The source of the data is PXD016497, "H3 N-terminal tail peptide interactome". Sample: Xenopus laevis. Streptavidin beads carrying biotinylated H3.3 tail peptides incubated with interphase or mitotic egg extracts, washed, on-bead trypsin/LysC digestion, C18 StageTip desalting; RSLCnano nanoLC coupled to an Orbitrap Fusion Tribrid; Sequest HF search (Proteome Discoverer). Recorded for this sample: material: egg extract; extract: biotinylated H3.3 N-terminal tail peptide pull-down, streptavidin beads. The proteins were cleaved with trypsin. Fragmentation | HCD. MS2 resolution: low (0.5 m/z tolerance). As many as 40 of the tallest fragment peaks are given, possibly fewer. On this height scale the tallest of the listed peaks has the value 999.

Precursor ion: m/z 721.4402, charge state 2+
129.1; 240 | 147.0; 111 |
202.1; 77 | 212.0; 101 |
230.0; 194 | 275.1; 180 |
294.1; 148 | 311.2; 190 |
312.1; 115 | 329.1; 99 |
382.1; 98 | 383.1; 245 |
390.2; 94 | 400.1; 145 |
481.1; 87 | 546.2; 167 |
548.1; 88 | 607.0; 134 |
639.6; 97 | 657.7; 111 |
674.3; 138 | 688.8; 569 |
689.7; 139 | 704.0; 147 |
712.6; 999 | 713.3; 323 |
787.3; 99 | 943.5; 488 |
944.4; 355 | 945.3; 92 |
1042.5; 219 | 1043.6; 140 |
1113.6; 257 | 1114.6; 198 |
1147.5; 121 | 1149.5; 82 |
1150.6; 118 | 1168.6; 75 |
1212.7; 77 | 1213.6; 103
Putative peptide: QTVAVGVIKGVDKK
Probability: 99%
Calculated mass: 1440.8664 Da
Error: -0.4 ppm
Share of listed intensity explained: 76%
Bonds covered: 10 of 13
Observed mass: 1440.866 Da
Assigned peaks: 147.0: y1; 275.1: y2; 390.2: y3; 546.2: y5; 674.3: y6; 787.3: y7; 943.5: y9; 1042.5: y10; 1113.6: y11; 1212.7: y12; 607.0: y12++; 230.0: b2; 329.1: b3; 400.1: b4; 129.1: y1-H2O; 212.0: b2-H2O; 311.2: b3-H2O; 382.1: b4-H2O; 383.1: b4-NH3; 481.1: b5-H2O; 1149.5: b12-H2O; 1150.6: b12-NH3; 202.1: a2; 712.6: prec-H2O++; 713.3: prec-NH3++; 944.4: y9 M+1; 1043.6: y10 M+1; 1114.6: y11 M+1